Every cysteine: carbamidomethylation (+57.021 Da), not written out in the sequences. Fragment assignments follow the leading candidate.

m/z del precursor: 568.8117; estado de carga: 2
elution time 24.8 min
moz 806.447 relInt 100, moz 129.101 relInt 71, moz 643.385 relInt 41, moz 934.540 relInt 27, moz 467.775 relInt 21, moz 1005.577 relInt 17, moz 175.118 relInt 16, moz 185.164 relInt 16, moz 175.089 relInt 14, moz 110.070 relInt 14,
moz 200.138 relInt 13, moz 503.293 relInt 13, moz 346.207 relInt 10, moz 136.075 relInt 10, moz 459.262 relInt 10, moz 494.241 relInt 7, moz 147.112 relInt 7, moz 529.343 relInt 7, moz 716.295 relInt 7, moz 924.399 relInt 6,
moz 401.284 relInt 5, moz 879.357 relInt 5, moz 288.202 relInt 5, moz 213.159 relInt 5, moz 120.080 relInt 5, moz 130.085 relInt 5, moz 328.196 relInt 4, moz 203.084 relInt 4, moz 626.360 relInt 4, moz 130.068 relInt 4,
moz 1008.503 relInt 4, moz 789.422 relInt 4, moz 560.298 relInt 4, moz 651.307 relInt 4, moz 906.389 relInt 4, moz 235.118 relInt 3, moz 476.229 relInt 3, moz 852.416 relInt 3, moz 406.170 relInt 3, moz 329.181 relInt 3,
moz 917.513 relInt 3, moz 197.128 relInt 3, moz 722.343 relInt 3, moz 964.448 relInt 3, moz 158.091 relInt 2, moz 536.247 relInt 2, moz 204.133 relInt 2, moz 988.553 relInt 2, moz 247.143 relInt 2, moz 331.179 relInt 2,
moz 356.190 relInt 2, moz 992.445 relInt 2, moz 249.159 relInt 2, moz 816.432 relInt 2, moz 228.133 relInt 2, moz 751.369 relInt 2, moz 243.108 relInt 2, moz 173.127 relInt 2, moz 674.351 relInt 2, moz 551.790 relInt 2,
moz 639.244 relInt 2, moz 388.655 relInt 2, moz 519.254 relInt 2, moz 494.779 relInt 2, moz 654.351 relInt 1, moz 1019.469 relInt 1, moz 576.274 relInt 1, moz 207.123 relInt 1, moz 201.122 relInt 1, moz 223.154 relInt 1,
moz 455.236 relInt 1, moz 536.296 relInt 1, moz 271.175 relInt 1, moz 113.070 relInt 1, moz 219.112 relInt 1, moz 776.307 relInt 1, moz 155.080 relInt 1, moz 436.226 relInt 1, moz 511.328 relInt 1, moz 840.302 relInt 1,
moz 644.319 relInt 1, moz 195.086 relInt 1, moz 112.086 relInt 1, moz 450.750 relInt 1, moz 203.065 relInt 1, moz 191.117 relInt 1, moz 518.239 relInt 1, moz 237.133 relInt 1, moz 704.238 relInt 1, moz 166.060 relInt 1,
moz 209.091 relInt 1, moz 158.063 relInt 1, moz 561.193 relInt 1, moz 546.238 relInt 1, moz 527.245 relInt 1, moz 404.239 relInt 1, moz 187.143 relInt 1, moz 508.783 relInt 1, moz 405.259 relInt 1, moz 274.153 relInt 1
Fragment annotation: 175.118 -> y1+ +R, 288.202 -> y2+ +L, 401.284 -> y3+ +L, 529.343 -> y4+ +Q, 643.385 -> y5+ +N, 806.447 -> y6+ +Y, 934.540 -> y7+ +K, 467.775 -> y7++, 1005.577 -> y8+ +A, 503.293 -> y8++, 203.084 -> b2+ +MA, 331.179 -> b3+ +K, 494.241 -> b4+ +Y, 158.091 -> y1-NH3+, 271.175 -> y2-NH3+, 626.360 -> y5-NH3+, 789.422 -> y6-NH3+, 917.513 -> y7-NH3+, 459.262 -> y7-NH3++, 988.553 -> y8-NH3+, 494.779 -> y8-NH3++, 476.229 -> b4-H2O+, 175.089 -> a2+, 560.298 -> prec-NH3++, 200.138 -> internal-AK, 243.108 -> internal-NQ, 356.190 -> internal-NQL, 406.170 -> internal-YNQ, 519.254 -> internal-YNQL, 112.086 -> Imm-R-NH3, 136.075 -> Imm-Y
Assignment: MAKYNQLLR (confidence 0.99)
Calculated monoisotopic mass: 1135.6172 Da
Intensity explained: 58%
Backbone bonds with an ion: 8 of 8
Taxon: Flavobacterium johnsoniae
Neutral mass: 1135.609 Da
Order not shown by the fragments: none

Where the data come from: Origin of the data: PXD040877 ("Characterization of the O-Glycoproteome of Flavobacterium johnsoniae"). The sample comes from Flavobacterium johnsoniae UW101. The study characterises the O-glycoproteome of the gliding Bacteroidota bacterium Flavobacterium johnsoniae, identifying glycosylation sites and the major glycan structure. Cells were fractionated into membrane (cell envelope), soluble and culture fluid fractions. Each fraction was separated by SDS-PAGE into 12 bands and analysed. Sample conditions: strain: UW101; material: soluble fraction; extract: SDS-PAGE gel bands, trypsin digest. Proteins were proteolysed with trypsin. The instrument used was Orbitrap Fusion Lumos.